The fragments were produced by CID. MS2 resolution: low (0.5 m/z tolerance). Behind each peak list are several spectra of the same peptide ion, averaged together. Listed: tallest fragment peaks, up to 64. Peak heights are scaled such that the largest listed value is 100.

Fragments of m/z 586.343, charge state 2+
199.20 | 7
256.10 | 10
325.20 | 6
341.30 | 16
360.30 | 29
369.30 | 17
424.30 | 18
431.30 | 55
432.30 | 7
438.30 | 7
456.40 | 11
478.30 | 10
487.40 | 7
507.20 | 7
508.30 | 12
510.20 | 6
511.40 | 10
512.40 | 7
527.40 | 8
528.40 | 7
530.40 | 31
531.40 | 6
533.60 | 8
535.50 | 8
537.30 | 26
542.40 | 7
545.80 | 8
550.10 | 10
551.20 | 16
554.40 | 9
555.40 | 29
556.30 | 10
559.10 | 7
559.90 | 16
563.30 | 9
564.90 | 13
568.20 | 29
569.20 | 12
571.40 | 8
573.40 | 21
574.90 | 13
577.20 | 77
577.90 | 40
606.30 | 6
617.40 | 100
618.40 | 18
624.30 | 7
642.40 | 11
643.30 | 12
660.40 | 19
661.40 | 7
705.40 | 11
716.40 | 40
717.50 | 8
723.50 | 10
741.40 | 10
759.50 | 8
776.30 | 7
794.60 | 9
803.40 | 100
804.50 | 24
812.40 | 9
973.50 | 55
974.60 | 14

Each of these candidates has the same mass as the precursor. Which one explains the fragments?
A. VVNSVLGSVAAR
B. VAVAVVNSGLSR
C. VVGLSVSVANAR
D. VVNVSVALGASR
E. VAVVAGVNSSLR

Which one? C, VVGLSVSVANAR.

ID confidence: very high, 99%
Identified fragments: 360.30 -> y3 +NAR, 431.30 -> y4 +A, 530.40 -> y5 +V, 617.40 -> y6 +S, 716.40 -> y7 +V, 803.40 -> y8 +S, 973.50 -> y10 +GL, 487.40 -> y10 2+, 199.20 -> b2 +VV, 256.10 -> b3 +G, 369.30 -> b4 +L, 456.40 -> b5 +S, 555.40 -> b6 +V, 642.40 -> b7 +S, 741.40 -> b8 +V, 812.40 -> b9 +A, 438.30 -> b5-H2O, 624.30 -> b7-H2O, 723.50 -> b8-H2O, 794.60 -> b9-H2O, 341.30 -> a4, 527.40 -> a6, 537.30 -> b6-H2O or y11 2+, 577.20 -> parent-H2O 2+, 432.30 -> y4 iso1, 531.40 -> y5 iso1, 556.30 -> b6 iso1, 618.40 -> y6 iso1, 717.50 -> y7 iso1, 804.50 -> y8 iso1, 974.60 -> y10 iso1